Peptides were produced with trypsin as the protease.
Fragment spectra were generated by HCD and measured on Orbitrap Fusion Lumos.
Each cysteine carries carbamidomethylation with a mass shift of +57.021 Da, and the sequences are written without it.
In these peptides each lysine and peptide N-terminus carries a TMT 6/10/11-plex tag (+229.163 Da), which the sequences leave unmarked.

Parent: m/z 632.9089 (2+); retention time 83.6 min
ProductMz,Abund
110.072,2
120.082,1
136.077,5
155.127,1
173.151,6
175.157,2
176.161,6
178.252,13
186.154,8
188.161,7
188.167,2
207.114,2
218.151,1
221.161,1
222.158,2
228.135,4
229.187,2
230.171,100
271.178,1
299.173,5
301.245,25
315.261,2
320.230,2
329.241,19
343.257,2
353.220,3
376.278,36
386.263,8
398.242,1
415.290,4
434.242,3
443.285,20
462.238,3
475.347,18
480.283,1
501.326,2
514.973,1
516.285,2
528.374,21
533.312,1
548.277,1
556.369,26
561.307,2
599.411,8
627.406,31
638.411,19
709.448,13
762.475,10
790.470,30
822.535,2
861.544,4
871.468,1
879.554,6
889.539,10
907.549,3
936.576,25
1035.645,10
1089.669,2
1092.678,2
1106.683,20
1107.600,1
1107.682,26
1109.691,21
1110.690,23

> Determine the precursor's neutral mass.
In daltons, 1263.803, from (m/z − 1.00728) × 2.

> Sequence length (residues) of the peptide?
8 amino acid residues.

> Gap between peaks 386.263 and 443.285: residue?
The two peaks differ by 57.022; this matches glycine (G), residue mass 57.021.

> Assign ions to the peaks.
136.077,immonium Y
228.135,int. GGL
230.171,cleaved tag
299.173,int. GGLA
301.245,a1
329.241,b1
376.278,y1
386.263,b2
415.290,a3
443.285,b3
475.347,y2
528.374,a4
556.369,b4
599.411,a5
627.406,b5
638.411,y3
709.448,y4
762.475,a6
790.470,b6
822.535,y5
861.544,a7
879.554,y6
889.539,b7
936.576,y7

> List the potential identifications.
1. VGGLAYVK	99%

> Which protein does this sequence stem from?
o-succinylbenzoate synthase (menC, B8FTZ2), residues 266 to 273.

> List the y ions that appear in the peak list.
y1, y2, y3, y4, y5, y6 and y7.